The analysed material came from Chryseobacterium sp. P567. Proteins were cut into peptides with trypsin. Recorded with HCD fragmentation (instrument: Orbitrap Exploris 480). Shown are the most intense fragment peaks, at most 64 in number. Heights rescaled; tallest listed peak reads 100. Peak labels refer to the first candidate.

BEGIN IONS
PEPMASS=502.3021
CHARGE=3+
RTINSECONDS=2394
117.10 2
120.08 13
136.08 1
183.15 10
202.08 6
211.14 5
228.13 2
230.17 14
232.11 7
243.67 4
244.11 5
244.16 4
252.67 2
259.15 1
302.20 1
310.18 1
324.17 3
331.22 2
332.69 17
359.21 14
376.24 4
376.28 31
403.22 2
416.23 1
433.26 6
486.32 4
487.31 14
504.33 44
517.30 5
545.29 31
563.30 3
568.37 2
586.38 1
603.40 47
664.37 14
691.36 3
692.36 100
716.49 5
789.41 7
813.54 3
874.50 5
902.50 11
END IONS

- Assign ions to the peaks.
  376.28	y1+
504.33	y2+
252.67	y2++
603.40	y3+
302.20	y3++
716.49	y4+
813.54	y5+
359.21	b1+
545.29	b2+
692.36	b3+
789.41	b4+
902.50	b5+
486.32	y2-H2O+
487.31	y2-NH3+
244.16	y2-NH3++
586.38	y3-NH3+
331.22	a1+
517.30	a2+
664.37	a3+
874.50	a5+
183.15	int. PI-CO
211.14	int. PI
228.13	int. VQ
120.08	imm. F
230.17	whole tag

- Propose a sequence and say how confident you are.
  [+229.1629]-EWFPIVQK[+229.1629]
Match probability: 0.99

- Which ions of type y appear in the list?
  y1, y2, y3, y4 and y5.

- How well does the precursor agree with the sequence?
  From the calculated m/z, 502.3025, an error of -0.7 ppm follows.

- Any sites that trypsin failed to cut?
  No missed cleavages.